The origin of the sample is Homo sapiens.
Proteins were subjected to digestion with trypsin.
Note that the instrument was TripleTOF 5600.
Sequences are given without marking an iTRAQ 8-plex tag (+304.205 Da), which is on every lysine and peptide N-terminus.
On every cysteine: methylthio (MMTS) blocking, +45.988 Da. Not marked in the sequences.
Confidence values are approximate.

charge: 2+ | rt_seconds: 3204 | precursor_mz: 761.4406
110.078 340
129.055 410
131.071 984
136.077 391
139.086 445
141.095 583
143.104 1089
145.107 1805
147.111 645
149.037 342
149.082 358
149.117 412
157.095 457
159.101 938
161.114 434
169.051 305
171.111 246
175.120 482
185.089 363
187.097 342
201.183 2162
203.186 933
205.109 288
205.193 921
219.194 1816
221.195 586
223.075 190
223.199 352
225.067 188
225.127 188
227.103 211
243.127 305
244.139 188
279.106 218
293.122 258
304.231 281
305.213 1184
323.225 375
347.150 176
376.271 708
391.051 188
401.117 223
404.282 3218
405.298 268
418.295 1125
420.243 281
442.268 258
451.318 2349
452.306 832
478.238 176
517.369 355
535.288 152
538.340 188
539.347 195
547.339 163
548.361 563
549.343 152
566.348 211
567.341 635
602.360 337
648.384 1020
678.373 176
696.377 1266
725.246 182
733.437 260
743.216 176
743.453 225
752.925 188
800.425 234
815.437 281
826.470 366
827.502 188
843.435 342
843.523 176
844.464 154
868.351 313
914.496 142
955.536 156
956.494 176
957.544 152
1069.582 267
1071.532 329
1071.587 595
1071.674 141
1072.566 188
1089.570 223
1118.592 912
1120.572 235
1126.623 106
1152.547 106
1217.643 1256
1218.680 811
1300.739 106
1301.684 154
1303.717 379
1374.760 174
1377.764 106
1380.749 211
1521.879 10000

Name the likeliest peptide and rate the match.
VYEFLDK (prob. 90%)

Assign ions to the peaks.
imm Y: 136.077
intact tag: 305.213
b_1: 404.282
y_1: 451.318
a_2: 539.347
b_2-H2O: 549.343
y_2: 566.348
b_2: 567.341
b_3-H2O: 678.373
b_3: 696.377
precursor-NH3²⁺: 752.925
y_5: 955.536
b_6: 1071.587
y_6: 1118.592
precursor: 1521.879

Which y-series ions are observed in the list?
y1, y2, y5 and y6.

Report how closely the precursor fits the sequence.
The computed m/z is 761.4423; the error is therefore -2.2 ppm.